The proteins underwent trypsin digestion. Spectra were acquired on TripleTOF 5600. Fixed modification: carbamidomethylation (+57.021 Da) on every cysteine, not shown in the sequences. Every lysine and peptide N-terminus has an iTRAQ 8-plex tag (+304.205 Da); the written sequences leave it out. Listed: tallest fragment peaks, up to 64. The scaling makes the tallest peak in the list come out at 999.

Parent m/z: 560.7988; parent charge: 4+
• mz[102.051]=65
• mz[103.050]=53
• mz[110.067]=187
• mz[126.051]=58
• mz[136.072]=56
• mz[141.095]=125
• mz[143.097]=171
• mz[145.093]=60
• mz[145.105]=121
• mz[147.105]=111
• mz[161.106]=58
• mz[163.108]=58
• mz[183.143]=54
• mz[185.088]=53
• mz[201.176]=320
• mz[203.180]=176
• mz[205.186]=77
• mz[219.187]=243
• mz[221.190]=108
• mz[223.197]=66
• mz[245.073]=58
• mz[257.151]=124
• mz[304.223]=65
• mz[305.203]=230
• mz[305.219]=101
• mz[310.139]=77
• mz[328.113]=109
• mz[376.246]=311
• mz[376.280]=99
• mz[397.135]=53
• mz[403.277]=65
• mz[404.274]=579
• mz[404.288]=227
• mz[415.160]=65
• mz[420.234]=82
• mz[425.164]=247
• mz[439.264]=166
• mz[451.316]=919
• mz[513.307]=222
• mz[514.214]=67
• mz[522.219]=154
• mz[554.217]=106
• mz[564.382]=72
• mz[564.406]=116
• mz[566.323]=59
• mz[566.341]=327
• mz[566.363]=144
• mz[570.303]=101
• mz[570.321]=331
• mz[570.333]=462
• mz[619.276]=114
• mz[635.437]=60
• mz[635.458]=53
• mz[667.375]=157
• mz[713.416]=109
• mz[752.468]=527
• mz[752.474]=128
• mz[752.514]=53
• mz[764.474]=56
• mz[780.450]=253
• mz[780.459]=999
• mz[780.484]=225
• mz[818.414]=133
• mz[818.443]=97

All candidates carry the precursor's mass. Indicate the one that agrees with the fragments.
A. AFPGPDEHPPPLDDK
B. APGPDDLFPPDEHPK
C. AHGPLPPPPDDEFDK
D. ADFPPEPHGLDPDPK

C; AHGPLPPPPDDEFDK.

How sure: very strong
Peak assignments:
780.459	b5
451.316	y1
752.468	a5
570.333	b3
566.341	y2
376.246	b1
425.164	internal-PPDD
513.307	b2
439.264	b6 2+
667.375	b4
522.219	internal-PPPDD
328.113	internal-PDD
713.416	y3
310.139	internal-PPD